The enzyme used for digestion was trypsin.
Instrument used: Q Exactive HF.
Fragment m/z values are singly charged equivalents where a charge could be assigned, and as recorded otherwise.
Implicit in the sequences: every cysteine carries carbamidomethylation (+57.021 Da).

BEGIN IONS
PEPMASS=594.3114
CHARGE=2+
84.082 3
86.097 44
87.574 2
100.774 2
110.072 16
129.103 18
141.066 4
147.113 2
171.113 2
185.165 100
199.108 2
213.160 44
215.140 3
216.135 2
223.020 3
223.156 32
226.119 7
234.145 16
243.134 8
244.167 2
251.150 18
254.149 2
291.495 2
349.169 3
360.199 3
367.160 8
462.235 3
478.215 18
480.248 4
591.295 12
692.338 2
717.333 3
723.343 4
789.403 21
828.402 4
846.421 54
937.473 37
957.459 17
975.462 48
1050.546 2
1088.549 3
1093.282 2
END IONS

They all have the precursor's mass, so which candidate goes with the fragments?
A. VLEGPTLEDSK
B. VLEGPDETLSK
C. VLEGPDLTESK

Answer: A, VLEGPTLEDSK.

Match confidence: near certain
Annotated peaks:
185.165 → a_2
846.421 → y_8
975.462 → y_9
86.097 → imm L/I
213.160 → b_2
789.403 → y_7
478.215 → y_4
129.103 → y_1-H2O
957.459 → y_9-H2O
234.145 → y_2
591.295 → y_5
243.134 → internal LE
828.402 → y_8-H2O
349.169 → y_3
215.140 → internal TL
1088.549 → y_10
84.082 → imm K-NH3
216.135 → y_2-H2O
171.113 → internal PT-CO
147.113 → y_1
692.338 → y_6
199.108 → internal PT